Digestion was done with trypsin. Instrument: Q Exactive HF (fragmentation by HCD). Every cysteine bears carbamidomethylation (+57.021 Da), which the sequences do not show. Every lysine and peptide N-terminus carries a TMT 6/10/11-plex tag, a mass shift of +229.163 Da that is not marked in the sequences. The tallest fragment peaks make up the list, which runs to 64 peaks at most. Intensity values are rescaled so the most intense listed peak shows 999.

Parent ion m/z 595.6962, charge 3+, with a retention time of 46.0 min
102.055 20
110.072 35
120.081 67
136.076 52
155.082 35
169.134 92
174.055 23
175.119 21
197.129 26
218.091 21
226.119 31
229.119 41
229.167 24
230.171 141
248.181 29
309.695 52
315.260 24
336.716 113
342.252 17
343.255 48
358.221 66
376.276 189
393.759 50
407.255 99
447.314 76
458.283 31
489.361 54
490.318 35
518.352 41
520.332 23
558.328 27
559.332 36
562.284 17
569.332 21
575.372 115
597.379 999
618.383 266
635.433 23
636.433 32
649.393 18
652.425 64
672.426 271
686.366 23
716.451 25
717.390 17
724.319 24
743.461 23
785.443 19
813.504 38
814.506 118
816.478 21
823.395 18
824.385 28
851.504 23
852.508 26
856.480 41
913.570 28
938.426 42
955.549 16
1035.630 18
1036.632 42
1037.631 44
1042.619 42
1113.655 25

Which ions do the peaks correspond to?
y5 at 672.43, b3 at 618.38, y1 at 376.28, tag ion at 230.17, b5 at 814.51, y4 at 575.37, y5(2+) at 336.72, y2 at 447.31, immonium F at 120.08, b1 at 343.26, b7 at 1042.62, y3 at 518.35, b2 at 490.32, int. APG at 226.12, b6 at 913.57, b8 at 1113.66, a1 at 315.26, y6 at 743.46, immonium E at 102.06

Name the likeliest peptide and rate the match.
IFQPVVEAPGAAK
How sure: 0.99

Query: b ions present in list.
b1, b2, b3, b5, b6, b7 and b8.

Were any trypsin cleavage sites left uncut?
There are none.

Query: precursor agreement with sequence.
The mass error is +3.7 ppm, as the calculated m/z is 595.6940.

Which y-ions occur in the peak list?
y1, y2, y3, y4, y5 and y6.